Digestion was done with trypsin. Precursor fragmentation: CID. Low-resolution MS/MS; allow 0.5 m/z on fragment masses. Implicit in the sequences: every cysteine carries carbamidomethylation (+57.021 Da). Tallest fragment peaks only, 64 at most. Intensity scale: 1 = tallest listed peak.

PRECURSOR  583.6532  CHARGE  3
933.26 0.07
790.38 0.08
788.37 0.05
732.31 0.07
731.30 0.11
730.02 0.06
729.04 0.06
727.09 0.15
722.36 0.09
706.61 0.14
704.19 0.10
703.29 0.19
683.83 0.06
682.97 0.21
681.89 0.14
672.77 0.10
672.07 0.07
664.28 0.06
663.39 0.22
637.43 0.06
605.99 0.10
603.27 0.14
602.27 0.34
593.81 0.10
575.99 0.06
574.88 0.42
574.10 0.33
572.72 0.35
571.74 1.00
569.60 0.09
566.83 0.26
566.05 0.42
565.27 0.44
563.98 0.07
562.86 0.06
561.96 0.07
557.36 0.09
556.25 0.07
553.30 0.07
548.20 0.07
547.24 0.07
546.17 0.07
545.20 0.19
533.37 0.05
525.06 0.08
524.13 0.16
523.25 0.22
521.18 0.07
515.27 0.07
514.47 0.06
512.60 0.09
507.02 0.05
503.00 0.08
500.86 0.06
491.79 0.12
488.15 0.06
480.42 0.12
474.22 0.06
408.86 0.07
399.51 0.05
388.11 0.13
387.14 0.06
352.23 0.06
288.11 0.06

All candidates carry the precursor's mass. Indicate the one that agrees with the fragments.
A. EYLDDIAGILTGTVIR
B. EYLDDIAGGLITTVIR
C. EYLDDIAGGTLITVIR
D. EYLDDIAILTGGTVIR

Candidate D, EYLDDIAILTGGTVIR. Tally of matched b and y ions: 9 for A, 9 for B, 8 for C and 14 for D.

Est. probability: 0.99
Fragment ions:
ion	m/z
y2	288.11
y3	387.14
y4	488.15
y5	545.20
y6	602.27
y7	703.29
y8 2+	408.86
y10 2+	500.86
y11 2+	557.36
y14 2+	729.04
b4	521.18
b8	933.26
b10 2+	574.10
b13 2+	681.89
y10-H2O 2+	491.79
y12-H2O 2+	605.99
y13-H2O 2+	663.39
b3-H2O	388.11
b10-H2O 2+	565.27
b11-H2O 2+	593.81
b14-H2O 2+	722.36
y13 2+ or b13-H2O 2+	672.77
b14 2+ or b6-H2O	731.30
y5 M+1	546.17
y6 M+1	603.27
y7 M+1	704.19